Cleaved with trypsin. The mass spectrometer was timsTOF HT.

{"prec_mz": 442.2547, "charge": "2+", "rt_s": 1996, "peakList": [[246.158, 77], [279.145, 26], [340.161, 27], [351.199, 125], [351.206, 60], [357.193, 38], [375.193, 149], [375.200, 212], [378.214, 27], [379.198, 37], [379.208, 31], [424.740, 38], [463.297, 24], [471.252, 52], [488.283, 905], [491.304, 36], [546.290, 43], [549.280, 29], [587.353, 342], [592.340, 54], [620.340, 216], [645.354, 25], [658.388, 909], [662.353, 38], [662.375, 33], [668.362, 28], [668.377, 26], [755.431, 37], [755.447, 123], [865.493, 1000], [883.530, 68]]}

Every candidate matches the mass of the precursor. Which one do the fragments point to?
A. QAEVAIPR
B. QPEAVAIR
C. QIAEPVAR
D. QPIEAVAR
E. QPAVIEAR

The answer is E.

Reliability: 0.99
Peaks accounted for: y2 = 246.158; b3-H2O = 279.145; y3-H2O = 357.193; y3 = 375.200; b4-H2O = 378.214; b4-NH3 = 379.198; y4-NH3 = 471.252; y4 = 488.283; b5-H2O = 491.304; y5 = 587.353; b6-H2O = 620.340; y6 = 658.388; y7 = 755.447